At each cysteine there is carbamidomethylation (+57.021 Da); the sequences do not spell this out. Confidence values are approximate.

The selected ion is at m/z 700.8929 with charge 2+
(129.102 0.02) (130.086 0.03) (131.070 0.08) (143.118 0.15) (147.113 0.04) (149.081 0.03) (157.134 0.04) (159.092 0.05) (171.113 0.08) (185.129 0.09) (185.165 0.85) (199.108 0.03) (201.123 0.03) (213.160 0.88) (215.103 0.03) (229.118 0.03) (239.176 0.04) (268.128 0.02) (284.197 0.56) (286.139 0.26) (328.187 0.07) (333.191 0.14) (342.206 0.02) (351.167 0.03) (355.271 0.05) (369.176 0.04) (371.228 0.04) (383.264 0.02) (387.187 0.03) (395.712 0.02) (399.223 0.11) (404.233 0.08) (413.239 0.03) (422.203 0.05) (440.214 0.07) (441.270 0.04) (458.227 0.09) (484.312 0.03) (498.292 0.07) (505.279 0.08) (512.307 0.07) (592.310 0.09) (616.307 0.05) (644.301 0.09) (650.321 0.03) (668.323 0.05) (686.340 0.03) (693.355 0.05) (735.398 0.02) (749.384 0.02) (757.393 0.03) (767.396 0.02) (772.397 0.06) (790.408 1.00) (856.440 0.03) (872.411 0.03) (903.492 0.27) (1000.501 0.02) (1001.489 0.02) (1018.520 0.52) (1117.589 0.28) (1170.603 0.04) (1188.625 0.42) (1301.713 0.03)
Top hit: VLAVDLPTSTAWK
Assignment confidence: very high
Alternative assignments: none in contention
Modifications: none | Calculated monoisotopic mass: 1399.7711 Da | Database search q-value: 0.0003 | Protein: Stabilin-2 (STAB2, Q8WWQ8) | Location: 1821-1833 | Organism: Homo sapiens | Measured neutral mass: 1399.771 Da | Order not fixed by the main ion series: none
Annotation: y1 +K at 147.113, y2 +W at 333.191, y3 +A at 404.233, y4 +T at 505.279, y5 +S at 592.310, y6 +T at 693.355, y7 +P at 790.408, y7 2+ at 395.712, y8 +L at 903.492, y9 +D at 1018.520, y10 +V at 1117.589, y11 +A at 1188.625, y12 +L at 1301.713, b2 +VL at 213.160, b3 +A at 284.197, b4 +V at 383.264, b5 +D at 498.292, y1-H2O at 129.102, y1-NH3 at 130.086, y7-H2O at 772.397, y9-H2O at 1000.501, y9-NH3 at 1001.489, a2 at 185.165, a4 at 355.271, internal AV-CO at 143.118, internal LA-CO at 157.134, internal AV at 171.113, internal LA at 185.129, internal PT at 199.108, internal DL-CO at 201.123, internal VD at 215.103, internal DL at 229.118, internal AVD at 286.139, internal VDL at 328.187, internal PTST at 387.187, internal LAVD at 399.223, internal PTSTA at 458.227, internal PTSTAW at 644.301, imm(W) at 159.092

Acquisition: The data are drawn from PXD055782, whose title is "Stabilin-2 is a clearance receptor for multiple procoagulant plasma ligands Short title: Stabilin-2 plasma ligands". Sampled organism(s): Homo sapiens. Sample conditions: material: cultured cells incubated with human plasma; treatment: human plasma and biotin (TurboID proximity labeling); extract: streptavidin pull-down of biotinylated proteins. Peptides were produced with trypsin as the protease. Measured on Q Exactive (HCD).